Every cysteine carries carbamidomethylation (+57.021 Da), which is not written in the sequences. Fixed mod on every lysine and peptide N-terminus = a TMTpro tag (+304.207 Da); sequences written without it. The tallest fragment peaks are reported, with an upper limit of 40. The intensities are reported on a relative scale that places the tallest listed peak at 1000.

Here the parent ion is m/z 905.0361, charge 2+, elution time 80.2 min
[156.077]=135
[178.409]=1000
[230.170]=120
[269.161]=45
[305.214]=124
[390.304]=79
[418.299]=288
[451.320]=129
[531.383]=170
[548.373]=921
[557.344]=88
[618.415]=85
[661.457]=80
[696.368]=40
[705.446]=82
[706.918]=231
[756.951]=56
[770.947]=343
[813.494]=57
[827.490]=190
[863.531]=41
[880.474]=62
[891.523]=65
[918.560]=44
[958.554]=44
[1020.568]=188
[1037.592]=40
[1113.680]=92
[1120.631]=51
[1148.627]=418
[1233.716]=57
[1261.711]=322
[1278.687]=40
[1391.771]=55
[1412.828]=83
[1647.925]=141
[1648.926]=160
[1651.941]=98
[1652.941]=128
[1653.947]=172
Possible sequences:
- LLSSWEQIPK (prob. 0.90)
Elemental formula: C72[13C]14H139N15[15N]4O22
Calculated mass: 1808.0693 Da
Precursor error: -6.4 ppm
Matched intensity: 48%
Backbone bonds with an ion: 9 of 9
From protein: Transmembrane protein 214 (TMEM214, Q6NUQ4)
Position in protein: 421-430
Precursor neutral mass: 1808.058 Da
Cleavage: one end was not made by the enzyme
Peaks accounted for:
548.373  y2+
1148.627  b7+
1261.711  b8+
418.299  b1+
1020.568  b6+
531.383  b2+
451.320  y1+
305.214  tag ion
618.415  b3+
705.446  b4+
661.457  y3+
390.304  a1+
891.523  b5+
1233.716  a8+
1120.631  a7+
918.560  y5+
863.531  a5+

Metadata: The material is from Homo sapiens. Conditions of this sample: strain: HCT116; material: cell lysate; extract: soluble fraction after 48-58 °C heat gradient; multiplexed treatments: water control, O-acetyl-ADP-ribose, ADP-ribose, nicotinamide, NAD, AMP (1 mM each). Proteolysis: trypsin. Acquired on Orbitrap Fusion Lumos with HCD.